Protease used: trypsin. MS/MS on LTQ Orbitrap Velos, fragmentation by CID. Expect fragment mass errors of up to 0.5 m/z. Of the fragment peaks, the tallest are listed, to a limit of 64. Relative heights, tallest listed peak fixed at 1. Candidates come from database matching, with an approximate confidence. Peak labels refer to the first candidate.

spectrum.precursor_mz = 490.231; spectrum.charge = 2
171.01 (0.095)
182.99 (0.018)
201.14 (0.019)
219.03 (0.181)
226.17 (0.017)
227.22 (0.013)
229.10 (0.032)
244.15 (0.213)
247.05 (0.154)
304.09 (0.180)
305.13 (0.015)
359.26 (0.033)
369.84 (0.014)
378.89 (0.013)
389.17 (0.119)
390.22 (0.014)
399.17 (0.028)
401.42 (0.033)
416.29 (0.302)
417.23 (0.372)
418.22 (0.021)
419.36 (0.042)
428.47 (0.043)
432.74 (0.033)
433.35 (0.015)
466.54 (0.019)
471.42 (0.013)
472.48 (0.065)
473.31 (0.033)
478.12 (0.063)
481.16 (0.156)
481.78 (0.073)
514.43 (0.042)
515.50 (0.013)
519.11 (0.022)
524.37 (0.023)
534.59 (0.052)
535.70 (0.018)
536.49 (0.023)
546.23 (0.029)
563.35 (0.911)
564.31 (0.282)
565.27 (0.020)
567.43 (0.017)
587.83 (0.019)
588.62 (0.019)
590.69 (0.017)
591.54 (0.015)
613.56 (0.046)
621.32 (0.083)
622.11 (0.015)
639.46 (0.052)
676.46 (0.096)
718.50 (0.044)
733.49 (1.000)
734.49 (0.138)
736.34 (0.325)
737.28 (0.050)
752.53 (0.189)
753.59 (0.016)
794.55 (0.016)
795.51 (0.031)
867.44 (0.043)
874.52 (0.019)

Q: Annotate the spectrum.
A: {"y2 +PK": 244.15, "y3 +D": 359.26, "y4 +G": 416.29, "y5 +F": 563.35, "y6 +L": 676.46, "y7 +G": 733.49, "y8²⁺ +M": 432.74, "b2 +DM": 247.05, "b3 +G": 304.09, "b4 +L": 417.23, "b5 +F": 564.31, "b6 +G": 621.32, "b7 +D": 736.34, "b2-H2O": 229.10, "a2": 219.03, "a4": 389.17, "p-H2O²⁺": 481.16, "b4 isotope": 418.22, "b5 isotope": 565.27, "y7 isotope": 734.49, "b7 isotope": 737.28}

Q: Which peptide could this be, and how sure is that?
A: DMGLFGDPK - very strong

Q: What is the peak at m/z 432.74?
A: m/z 432.74: y8²⁺, the last 8 residues (MGLFGDPK), charge 2+.

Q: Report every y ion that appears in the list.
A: y2, y3, y4, y5, y6, y7 and y8.